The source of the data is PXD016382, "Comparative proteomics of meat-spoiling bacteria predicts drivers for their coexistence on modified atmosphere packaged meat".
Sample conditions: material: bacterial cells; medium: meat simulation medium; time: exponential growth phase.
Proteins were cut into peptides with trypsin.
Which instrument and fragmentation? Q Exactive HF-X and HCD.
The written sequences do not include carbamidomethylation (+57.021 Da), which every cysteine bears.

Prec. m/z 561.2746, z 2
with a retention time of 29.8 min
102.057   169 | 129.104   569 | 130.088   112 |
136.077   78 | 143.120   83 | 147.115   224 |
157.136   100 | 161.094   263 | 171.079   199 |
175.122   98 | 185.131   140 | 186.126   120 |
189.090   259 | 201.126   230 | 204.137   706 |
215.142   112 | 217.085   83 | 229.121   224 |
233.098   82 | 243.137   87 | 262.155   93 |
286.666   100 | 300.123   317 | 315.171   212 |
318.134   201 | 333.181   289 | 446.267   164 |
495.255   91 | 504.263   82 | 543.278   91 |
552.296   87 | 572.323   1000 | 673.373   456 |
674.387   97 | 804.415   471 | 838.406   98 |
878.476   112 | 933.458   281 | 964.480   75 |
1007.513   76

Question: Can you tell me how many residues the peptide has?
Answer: The peptide is 10 residues long.

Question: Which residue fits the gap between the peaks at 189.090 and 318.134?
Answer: Here the gap is 129.044, a match for glutamate (E) with its residue mass of 129.043.

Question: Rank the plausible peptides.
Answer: TSEMTPNVSR
Confidence: almost certain

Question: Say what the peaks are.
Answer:
102.057,immonium E
161.094,a(2)
171.079,b(2)-18
175.122,y(1)
189.090,b(2)
217.085,int. SE
233.098,int. MT
262.155,y(2)
286.666,y(5)^2+
300.123,b(3)-18
318.134,b(3)
572.323,y(5)
673.373,y(6)
804.415,y(7)
933.458,y(8)

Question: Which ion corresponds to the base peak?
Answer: Identity of m/z 572.323: y(5) - the last 5 residues (PNVSR), charge 1+.